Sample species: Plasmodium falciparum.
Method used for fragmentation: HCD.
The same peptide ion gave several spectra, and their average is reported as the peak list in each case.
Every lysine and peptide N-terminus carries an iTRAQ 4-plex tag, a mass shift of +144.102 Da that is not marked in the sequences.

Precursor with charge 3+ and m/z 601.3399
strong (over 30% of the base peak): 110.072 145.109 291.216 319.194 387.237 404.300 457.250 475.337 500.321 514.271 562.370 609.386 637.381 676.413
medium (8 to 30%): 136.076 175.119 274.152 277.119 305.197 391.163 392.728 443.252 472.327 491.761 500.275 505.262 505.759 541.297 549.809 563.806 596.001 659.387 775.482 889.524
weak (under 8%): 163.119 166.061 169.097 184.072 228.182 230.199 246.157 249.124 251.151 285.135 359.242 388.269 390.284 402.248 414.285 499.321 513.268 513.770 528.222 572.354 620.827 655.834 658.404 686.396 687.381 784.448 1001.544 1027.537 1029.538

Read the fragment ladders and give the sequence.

The precursor sits at m/z 601.3399 with charge 3+, so the neutral mass is 1800.998 Da.

Beginning at water plus a proton (19.018), read the y ions from the C-terminus:
y1 291.216: +272.198 = K(+144.10)
y2 404.300: +113.084 = L/I
y3 475.337: +71.037 = A
y4 562.370: +87.033 = S
y5 676.413: +114.043 = N
y6 775.482: +99.069 = V
y7 889.524: +114.042 = N
Subtracting the last y ion from MH+: 912.48 = an unassigned stretch

b ions read from the N-terminal end; the starting point is a proton (1.007):
b1 274.152: +273.145 = E with the terminal +144.10
b2 387.237: +113.085 = L/I
b3 500.321: +113.084 = L/I
b4 637.381: +137.060 = H
b5 784.448: +147.067 = F
b7 1027.537: +243.089 = a gap consistent with D + Q, or E + N, or G + W

b 784.448 plus y 889.524 differs from the neutral mass plus two protons by 129.04 = E

The matched peptide reads ELLHFENVNSALK and has a calculated mass of 1800.998 Da. The mass differences alone cannot distinguish L from I.

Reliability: 0.99
Fragment annotation: 110.072 -> immonium H, 145.109 -> intact tag, 246.157 -> a1, 249.124 -> internal-FE-CO, 251.151 -> internal-LH, 274.152 -> b1, 277.119 -> internal-FE, 285.135 -> internal-HF, 291.216 -> y1, 319.194 -> b4^2+, 359.242 -> a2, 387.237 -> b2, 391.163 -> internal-FEN, 392.728 -> b5^2+, 404.300 -> y2, 457.250 -> b6^2+, 472.327 -> a3, 475.337 -> y3, 500.321 -> b3, 505.262 -> b7-H2O^2+, 505.759 -> b7-NH3^2+, 514.271 -> b7^2+, 528.222 -> internal-HFEN, 562.370 -> y4, 563.806 -> b8^2+, 609.386 -> a4, 620.827 -> b9^2+, 637.381 -> b4, 655.834 -> b10-NH3^2+, 658.404 -> y5-H2O, 659.387 -> y5-NH3, 676.413 -> y5, 775.482 -> y6, 784.448 -> b5, 889.524 -> y7, 1001.544 -> y8-NH3, 1027.537 -> b7